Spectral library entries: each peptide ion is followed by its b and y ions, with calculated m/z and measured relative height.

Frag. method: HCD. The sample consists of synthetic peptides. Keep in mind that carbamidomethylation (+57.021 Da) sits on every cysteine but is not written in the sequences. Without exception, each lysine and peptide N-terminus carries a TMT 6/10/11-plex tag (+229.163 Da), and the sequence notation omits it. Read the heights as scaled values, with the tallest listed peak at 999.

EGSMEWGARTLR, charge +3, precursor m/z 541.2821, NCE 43
175.119 909 y1
288.203 110 y2
308.698 30 y5^2+
337.209 70 y6^2+
359.213 200 b1
389.251 220 y3
416.234 190 b2
430.248 629 y7^2+
494.770 20 y8^2+
503.266 999 b3
560.290 30 y9^2+
603.806 50 y10^2+
617.298 90 b9^2+
632.317 250 y11^2+
634.307 559 b4
667.822 50 b10^2+
673.410 60 y6
724.364 60 b11^2+
763.349 480 b5
859.490 40 y7
949.429 20 b6
1006.450 20 b7
1077.487 20 b8

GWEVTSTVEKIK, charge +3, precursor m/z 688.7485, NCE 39
287.192 450 b1
376.276 999 y1
423.812 350 y3^2+
473.271 290 b2
488.334 280 y4^2+
489.360 500 y2
537.868 150 y5^2+
588.392 110 y6^2+
602.314 849 b3
631.908 190 y7^2+
682.432 340 y8^2+
701.382 480 b4
731.966 220 y9^2+
788.443 290 b10^2+
796.487 130 y10^2+
802.430 180 b5
844.985 110 b11^2+
846.618 130 y3
889.462 120 b6
975.660 170 y4
990.509 80 b7
1074.729 60 y5
1089.578 60 b8
1175.776 50 y6
1218.620 100 b9
1262.808 60 y7
1363.856 80 y8
1462.925 30 y9

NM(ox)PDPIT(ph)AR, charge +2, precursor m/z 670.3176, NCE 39
175.119 859 y1
246.156 789 y2
344.213 759 b1
491.249 290 b2
637.307 100 y5
703.328 999 b4
913.465 30 b6

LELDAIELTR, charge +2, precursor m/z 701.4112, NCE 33
175.119 420 y1
276.167 60 y2
343.254 310 b1
389.251 370 y3
472.297 310 b2
518.293 50 y4
585.381 100 b3
631.377 40 y5
700.408 819 b4
702.414 999 y6
771.445 340 b5
817.441 110 y7
884.529 220 b6
930.525 170 y8
1013.572 370 b7
1059.568 220 y9
1126.656 100 b8
1227.703 90 b9

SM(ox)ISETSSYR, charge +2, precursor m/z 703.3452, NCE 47
175.119 999 y1
317.202 509 b1
338.182 210 y2
425.214 170 y3
464.238 120 b2
512.246 220 y4
577.322 60 b3
613.294 330 y5
664.354 40 b4
742.337 120 y6
793.396 40 b5
829.369 160 y7
942.453 110 y8
981.476 30 b7

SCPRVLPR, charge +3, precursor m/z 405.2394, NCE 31
136.589 20 y2^2+
175.119 999 y1
272.172 390 y2
317.202 100 b1
365.697 330 b4^2+
369.243 80 y6^2+
385.256 250 y3
415.231 210 b5^2+
471.773 539 b6^2+
477.233 500 b2
484.324 430 y4
520.300 120 b7^2+

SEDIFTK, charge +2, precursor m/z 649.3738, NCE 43
317.202 160 b1
376.276 500 y1
446.245 150 b2
477.323 260 y2
561.272 999 b3
624.392 210 y3
674.356 250 b4
737.476 160 y4
821.424 120 b5
852.503 30 y5
922.472 50 b6
981.545 20 y6

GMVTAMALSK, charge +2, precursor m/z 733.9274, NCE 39
287.192 333 b1
376.276 999 y1
418.232 696 b2
463.308 484 y2
517.301 424 b3
576.392 303 y3
618.348 394 b4
647.429 363 y4
689.385 545 b5
778.469 212 y5
820.426 424 b6
849.507 242 y6
891.463 424 b7
950.554 272 y7
1004.547 151 b8
1049.623 91 y8
1091.579 61 b9

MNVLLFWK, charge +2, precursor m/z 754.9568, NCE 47
361.211 450 b1
376.276 480 y1
475.254 999 b2
562.355 250 y2
574.322 669 b3
687.406 480 b4
709.423 150 y3
800.490 160 b5
822.508 60 y4
935.592 20 y5
947.559 20 b6